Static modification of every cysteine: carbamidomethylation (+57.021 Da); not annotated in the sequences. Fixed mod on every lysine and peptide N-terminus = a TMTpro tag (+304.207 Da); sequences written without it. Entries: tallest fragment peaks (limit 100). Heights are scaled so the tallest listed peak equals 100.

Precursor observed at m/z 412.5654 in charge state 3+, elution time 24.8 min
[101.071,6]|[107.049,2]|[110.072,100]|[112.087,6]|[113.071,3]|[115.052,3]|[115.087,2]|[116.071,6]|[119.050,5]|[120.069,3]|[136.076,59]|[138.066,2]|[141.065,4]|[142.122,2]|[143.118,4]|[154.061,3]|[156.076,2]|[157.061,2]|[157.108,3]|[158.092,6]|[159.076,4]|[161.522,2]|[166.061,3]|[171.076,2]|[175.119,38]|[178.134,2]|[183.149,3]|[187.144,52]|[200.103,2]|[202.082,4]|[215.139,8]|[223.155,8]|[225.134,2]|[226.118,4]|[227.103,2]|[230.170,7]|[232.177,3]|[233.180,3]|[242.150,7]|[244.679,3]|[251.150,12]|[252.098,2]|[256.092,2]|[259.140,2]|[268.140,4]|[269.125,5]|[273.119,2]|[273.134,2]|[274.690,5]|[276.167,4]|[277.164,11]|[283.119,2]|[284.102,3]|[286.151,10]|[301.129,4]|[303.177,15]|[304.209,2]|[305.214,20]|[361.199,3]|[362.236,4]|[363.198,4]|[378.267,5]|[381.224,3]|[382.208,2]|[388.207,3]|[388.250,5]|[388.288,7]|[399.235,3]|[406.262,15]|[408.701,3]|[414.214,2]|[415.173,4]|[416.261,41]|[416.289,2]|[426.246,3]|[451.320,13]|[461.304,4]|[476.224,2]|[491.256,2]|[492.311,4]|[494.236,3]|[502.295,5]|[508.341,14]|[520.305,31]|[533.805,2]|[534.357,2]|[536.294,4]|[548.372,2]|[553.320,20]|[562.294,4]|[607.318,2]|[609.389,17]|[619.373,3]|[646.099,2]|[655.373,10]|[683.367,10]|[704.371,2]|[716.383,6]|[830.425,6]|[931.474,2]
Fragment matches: 175.119 = y1 +R, 303.177 = y2 +Q, 416.261 = y3 +L, 553.320 = y4 +H, 277.164 = y4++, 716.383 = y5 +Y, 830.425 = y6 +N, 406.262 = b1 +T, 520.305 = b2 +N, 683.367 = b3 +Y, 157.108 = y1-H2O, 158.092 = y1-NH3, 286.151 = y2-NH3, 399.235 = y3-NH3, 536.294 = y4-NH3, 502.295 = b2-H2O, 378.267 = a1, 492.311 = a2, 655.373 = a3, 223.155 = int. HL-CO, 242.150 = int. LQ, 251.150 = int. HL, 273.134 = int. YH-CO, 301.129 = int. YH, 414.214 = int. YHL, 415.173 = int. NYH, 101.071 = imm. Q, 110.072 = imm. H, 112.087 = imm. R-NH3, 136.076 = imm. Y, 305.214 = cleaved tag
Proposed peptide: TNYHLQR (confidence 0.99)
Modifications: only the fixed ones
Intensity explained: 62%
Bond coverage: 6 of 6
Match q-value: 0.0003
From protein: Zinc finger protein 148 (ZNF148, Q9UQR1)
Position in protein: 182-188

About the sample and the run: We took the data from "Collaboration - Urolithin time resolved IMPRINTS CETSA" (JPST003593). Species sampled: Homo sapiens. The sample: strain: HEK293; material: cells; fraction: 8. Proteolysis was carried out with trypsin. The mass spectrometer used was Q Exactive, with HCD as the fragmentation method.